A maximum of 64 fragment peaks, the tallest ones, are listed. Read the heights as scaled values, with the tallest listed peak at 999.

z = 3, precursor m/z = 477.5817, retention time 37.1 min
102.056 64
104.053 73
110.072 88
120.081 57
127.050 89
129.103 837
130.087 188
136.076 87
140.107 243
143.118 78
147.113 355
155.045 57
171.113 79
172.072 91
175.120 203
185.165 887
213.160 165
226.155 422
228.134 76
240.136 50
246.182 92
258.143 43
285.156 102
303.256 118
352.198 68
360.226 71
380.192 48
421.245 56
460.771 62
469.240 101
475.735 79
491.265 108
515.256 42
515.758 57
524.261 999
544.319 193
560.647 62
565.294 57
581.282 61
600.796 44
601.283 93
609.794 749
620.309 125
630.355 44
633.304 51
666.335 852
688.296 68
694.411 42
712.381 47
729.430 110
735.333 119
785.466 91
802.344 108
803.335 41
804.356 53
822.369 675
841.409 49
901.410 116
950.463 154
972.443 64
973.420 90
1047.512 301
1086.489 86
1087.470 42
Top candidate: VLGNPKSDEMNVK (99%)
Calculated mass: 1429.7235 Da
Error: -0.2 ppm
Intensity explained: 74%
Bonds covered: 12 of 12
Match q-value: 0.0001
Taxon: Homo sapiens
Observed mass: 1429.723 Da
Fragment annotation:
| m/z | ion |
|---|---|
| 147.113 | y1 |
| 246.182 | y2 |
| 360.226 | y3 |
| 491.265 | y4 |
| 620.309 | y5 |
| 735.333 | y6 |
| 822.369 | y7 |
| 950.463 | y8 |
| 475.735 | y8 2+ |
| 1047.512 | y9 |
| 524.261 | y9 2+ |
| 581.282 | y10 2+ |
| 609.794 | y11 2+ |
| 666.335 | y12 2+ |
| 213.160 | b2 |
| 129.103 | y1-H2O |
| 130.087 | y1-NH3 |
| 804.356 | y7-H2O |
| 515.256 | y9-H2O 2+ |
| 601.283 | y11-NH3 2+ |
| 185.165 | a2 |
| 143.118 | internal LG-CO |
| 171.113 | internal LG |
| 172.072 | internal GN |
| 226.155 | internal PK |
| 285.156 | internal LGN |
| 688.296 | internal PKSDEM |
| 102.056 | imm(E) |
| 104.053 | imm(M) |

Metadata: The origin of the sample is Homo sapiens. Sample conditions: strain: U2OS; material: cells (histone gel bands from total extract). The proteins were cleaved with trypsin. Instrument: Q Exactive HF; fragmentation: HCD.